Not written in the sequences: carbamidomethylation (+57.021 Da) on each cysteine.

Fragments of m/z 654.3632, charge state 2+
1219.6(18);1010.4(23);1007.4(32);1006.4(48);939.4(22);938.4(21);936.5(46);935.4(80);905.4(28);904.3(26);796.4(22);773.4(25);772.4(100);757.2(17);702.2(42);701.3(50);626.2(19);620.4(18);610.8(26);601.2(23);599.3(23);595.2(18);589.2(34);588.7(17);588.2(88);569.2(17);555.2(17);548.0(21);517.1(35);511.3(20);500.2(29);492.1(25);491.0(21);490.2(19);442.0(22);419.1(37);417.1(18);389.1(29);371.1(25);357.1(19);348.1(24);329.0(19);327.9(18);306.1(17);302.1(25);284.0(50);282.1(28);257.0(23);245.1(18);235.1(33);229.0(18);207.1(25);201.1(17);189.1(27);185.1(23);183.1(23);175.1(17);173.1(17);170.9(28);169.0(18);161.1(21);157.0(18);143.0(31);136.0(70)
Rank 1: TSLAYAIAQELK, probability 0.99
Formula: C59H98N14O19 | Calculated monoisotopic mass: 1306.7133 Da | Precursor error: -1.1 ppm | Intensity explained: 44% | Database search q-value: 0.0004 | From protein: ATPase associated with various cellular activities, AAA_5 (Tery_2229, Q112W6) | Protein positions: 127-138 | Residues whose order the peaks leave open: T1-S2, E10-K12
Peak assignments:
immonium Y: 136.0
a2: 161.1
b2-H2O: 170.9
b2: 189.1
b3-H2O: 284.0
b3: 302.1
y3-H2O: 371.1
y3: 389.1
y4-NH3: 500.2
y4: 517.1
y5: 588.2
y6: 701.3
y7: 772.4
y7 13C: 773.4
y8: 935.4
y8 13C: 936.5
y9: 1006.4
y9 13C: 1007.4

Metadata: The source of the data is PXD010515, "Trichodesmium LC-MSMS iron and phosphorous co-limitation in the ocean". Source organism: Trichodesmium erythraeum IMS101. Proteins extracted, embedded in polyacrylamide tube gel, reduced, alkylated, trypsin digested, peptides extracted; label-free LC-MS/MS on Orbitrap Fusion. Sample conditions: strain: IMS101. Peptides were generated by digestion with trypsin. MS/MS acquired on Orbitrap Fusion. Fragment masses are of low resolution, good to about 0.5 m/z.